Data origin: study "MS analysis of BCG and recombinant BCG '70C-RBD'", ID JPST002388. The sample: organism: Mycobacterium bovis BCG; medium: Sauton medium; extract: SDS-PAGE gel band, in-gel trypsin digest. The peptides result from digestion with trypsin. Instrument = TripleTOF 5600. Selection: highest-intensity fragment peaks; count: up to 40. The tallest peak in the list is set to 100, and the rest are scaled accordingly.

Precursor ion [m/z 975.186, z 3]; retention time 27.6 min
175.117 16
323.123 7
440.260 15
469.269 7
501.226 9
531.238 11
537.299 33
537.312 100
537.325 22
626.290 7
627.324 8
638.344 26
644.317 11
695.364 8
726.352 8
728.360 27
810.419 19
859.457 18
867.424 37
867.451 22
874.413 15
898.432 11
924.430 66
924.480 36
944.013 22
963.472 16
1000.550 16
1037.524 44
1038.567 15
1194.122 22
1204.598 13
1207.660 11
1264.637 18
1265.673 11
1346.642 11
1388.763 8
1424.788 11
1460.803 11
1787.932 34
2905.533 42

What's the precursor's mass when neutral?
2922.536 Da, where the mass equals 3 times (m/z − 1.00728).

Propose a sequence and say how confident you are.
TATGEAIFTALQAIATVGAVIGGGDTPPPAR
Reliability: near certain

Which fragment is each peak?
ion	m/z
y5	537.312
y10	924.430
y11	1037.524
y9	867.424
y20^2+	924.480
b19	1787.932
y6	638.344
y8	810.419
y14	1264.637
b10	963.472
y1	175.117
y4	440.260
b9-H2O	874.413
b12	1204.598
b6	531.238
b7	644.317
y13	1207.660
y15-NH3	1346.642
b14	1388.763
b7-H2O	626.290

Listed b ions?
b6, b7, b10, b12, b14 and b19.

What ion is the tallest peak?
For m/z 537.312, the assignment is y5: the last 5 residues (PPPAR), charge 1+.

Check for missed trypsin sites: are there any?
Missed cleavages: none.